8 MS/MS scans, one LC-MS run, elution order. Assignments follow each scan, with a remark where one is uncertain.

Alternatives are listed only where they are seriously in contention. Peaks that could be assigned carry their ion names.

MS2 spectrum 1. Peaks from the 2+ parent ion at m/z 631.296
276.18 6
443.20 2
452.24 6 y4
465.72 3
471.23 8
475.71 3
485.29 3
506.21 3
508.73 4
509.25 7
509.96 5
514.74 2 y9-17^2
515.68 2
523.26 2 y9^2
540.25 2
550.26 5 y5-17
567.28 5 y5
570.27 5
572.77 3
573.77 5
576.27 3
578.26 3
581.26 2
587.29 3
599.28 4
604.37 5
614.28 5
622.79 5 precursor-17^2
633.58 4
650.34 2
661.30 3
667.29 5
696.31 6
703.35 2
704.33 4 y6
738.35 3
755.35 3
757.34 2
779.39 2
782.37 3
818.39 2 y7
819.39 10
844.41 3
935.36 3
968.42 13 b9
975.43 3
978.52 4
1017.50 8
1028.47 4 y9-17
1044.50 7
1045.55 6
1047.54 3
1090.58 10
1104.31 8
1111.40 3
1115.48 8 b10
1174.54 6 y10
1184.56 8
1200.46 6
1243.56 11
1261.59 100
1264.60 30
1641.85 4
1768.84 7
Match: SENINHN[+0.9840]SAFK, probability 0.95

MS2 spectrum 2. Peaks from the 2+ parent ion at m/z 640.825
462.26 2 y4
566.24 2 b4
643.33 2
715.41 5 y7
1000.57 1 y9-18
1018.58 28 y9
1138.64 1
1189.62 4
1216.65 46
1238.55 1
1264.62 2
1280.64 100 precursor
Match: M[+15.9949]N[+0.9840]FRPGVLSSR, probability 0.85

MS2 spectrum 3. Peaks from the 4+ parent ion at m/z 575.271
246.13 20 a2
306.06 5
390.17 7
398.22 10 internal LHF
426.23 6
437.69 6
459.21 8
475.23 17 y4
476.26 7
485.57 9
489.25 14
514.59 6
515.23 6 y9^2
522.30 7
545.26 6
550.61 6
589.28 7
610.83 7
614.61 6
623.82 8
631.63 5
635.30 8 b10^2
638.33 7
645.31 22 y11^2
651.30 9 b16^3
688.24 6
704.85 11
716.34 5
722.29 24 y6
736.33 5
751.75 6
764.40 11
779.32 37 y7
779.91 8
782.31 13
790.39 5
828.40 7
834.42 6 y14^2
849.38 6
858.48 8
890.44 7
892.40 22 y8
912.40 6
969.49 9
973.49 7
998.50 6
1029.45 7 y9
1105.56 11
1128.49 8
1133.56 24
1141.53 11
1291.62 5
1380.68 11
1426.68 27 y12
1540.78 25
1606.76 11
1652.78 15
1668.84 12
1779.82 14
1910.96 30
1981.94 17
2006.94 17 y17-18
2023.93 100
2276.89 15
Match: C[+57.0215]LN[+0.9840]NQQLHFLHIGSC[+57.0215]QDGR, probability 0.40; or C[+57.0215]LNN[+0.9840]QQLHFLHIGSC[+57.0215]QDGR, probability 0.35; or C[+57.0215]LNNQQLHFLHIGSC[+57.0215]QDGR picked at isotope +1, probability 0.15; or C[+57.0215]LNNQ[+0.9840]QLHFLHIGSC[+57.0215]QDGR, probability 0.10

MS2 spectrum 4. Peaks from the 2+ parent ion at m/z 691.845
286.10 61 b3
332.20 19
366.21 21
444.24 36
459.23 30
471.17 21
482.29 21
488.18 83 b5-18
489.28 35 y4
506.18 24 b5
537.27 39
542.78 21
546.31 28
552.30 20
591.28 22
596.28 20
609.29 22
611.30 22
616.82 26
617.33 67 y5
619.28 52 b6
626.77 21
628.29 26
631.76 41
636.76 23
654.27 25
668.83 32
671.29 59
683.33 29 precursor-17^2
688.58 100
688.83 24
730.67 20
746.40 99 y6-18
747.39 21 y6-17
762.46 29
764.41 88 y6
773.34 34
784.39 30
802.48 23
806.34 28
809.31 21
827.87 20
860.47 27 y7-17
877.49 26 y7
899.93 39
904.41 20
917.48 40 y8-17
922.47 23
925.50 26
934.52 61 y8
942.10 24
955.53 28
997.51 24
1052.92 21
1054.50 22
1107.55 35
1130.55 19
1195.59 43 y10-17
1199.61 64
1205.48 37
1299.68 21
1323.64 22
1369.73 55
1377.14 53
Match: ST[-18.0106]DYGIFQINSR, probability 0.40; or S[-18.0106]TDYGIFQINSR, probability 0.25; or STD[-18.0106]YGIFQINSR, probability 0.25
The doubt is over which residue is modified.

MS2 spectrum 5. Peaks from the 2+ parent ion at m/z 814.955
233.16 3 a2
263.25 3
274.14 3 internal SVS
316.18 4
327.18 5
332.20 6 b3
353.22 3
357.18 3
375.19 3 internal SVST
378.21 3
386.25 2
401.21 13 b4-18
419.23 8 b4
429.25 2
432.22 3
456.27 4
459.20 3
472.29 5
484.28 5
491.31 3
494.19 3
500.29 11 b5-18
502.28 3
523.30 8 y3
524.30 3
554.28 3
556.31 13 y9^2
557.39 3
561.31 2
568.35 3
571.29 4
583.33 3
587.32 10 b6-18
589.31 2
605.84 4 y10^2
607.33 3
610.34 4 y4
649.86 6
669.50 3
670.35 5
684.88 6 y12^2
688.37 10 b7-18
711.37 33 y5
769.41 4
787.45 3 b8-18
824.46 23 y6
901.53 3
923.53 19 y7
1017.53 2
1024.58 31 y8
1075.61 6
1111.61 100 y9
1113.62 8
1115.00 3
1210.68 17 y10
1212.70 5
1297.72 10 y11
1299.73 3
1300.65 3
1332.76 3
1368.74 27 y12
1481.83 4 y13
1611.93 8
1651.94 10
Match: FLASVSTVLTSK[+57.0215]YR, probability 0.70

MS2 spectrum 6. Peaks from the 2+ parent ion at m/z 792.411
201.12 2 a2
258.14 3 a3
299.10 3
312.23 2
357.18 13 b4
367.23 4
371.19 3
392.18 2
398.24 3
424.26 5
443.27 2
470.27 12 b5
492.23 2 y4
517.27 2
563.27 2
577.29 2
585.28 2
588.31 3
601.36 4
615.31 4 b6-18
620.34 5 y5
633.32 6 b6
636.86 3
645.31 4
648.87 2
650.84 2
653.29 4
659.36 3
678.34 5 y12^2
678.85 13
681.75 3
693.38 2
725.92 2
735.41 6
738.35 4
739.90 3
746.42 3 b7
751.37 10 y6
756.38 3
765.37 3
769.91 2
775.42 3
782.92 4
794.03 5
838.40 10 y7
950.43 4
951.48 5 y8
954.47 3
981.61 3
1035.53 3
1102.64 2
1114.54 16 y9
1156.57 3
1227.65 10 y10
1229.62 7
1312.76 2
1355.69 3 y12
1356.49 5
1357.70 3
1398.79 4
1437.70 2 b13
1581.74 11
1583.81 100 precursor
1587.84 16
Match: DLGALYLSMKDTEK, probability 0.90

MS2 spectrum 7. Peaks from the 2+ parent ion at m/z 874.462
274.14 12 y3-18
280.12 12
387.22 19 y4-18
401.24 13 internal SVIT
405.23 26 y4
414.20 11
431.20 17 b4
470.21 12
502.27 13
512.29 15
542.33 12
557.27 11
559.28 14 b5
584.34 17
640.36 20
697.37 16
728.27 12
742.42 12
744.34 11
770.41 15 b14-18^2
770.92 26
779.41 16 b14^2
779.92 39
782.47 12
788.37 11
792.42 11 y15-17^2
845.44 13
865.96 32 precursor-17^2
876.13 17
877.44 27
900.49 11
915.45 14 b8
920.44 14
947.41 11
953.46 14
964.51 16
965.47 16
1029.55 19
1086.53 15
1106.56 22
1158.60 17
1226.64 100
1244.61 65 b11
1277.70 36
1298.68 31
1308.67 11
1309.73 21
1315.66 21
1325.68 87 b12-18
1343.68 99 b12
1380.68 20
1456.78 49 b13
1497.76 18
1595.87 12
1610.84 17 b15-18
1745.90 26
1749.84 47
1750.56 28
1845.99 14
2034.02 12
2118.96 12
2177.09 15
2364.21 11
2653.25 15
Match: FDPAKLDQIESVITAT, probability 0.85

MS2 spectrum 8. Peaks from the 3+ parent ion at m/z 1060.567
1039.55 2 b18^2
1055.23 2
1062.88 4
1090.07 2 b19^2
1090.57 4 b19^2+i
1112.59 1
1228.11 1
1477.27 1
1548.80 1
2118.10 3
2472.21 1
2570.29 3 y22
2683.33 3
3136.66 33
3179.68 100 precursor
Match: LLGNVLVC[+57.0215]VLAHHFGK[+43.0058]EFTPPVQAAYQK, probability 0.30

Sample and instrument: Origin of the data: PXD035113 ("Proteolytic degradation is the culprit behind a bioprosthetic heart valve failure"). Sample species: Homo sapiens. The study asks which factors drive structural valve deterioration of bioprosthetic heart valves fixed with ethylene glycol diglycidyl ether (EGDE) instead of glutaraldehyde. Proteomes of EGDE-treated bioprosthetic valves explanted because of structural valve deterioration were compared with native aortic valves excised for calcific aortic valve disease. Enzymatic digestion was performed using trypsin. Data were collected on maXis.